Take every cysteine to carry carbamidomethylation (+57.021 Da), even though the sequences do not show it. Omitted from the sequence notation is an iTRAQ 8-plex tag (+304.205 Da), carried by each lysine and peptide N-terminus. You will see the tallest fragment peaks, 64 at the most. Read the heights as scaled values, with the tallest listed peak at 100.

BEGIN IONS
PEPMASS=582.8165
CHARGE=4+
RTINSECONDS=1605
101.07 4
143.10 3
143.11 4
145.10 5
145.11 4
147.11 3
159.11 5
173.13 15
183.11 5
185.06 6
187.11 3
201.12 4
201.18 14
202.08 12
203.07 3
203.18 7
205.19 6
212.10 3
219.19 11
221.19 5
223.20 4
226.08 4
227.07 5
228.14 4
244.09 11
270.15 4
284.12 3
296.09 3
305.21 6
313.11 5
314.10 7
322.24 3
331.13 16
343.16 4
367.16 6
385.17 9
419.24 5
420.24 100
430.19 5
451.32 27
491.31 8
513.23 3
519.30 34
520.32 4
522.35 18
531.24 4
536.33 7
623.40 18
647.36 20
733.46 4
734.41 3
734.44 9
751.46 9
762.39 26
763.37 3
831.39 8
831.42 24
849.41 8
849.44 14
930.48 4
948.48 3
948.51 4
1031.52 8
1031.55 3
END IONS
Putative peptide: DVQDSVTVSNEVQTAK (very strong, 99%)
Formula: C84[13C]14H166N26[15N]2O36; Calculated monoisotopic mass: 2327.2430 Da; Matched intensity: 72%; Cleavages seen: 10 of 15; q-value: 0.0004; Observed mass: 2327.237 Da
Explained peaks:
immonium Q 101.07
int SV-CO 159.11
int VT-CO 173.13
int VT-H2O 183.11
int DS-H2O 185.06
int SV 187.11
int VT 201.12
int SN 202.08
int DS 203.07
int QD 244.09
whole tag 305.21
int QDS-H2O 313.11
int QDS 331.13
int VQD 343.16
b1+ 420.24
int VQDS 430.19
y1+ 451.32
a2+ 491.31
b2+ 519.30
y2+ 522.35
y3+ 623.40
b3+ 647.36
y4-H2O+ 733.46
y4-NH3+ 734.44
y4+ 751.46
b4+ 762.39
b5-H2O+ 831.42
b5+ 849.44
b6-H2O+ 930.48
b6+ 948.48
b7-H2O+ 1031.52

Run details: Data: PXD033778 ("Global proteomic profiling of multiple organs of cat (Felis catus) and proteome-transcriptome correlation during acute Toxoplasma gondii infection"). The sample was taken from Felis catus. The sample: time: 7 days post-infection. The sample was digested using trypsin. Acquired on TripleTOF 5600.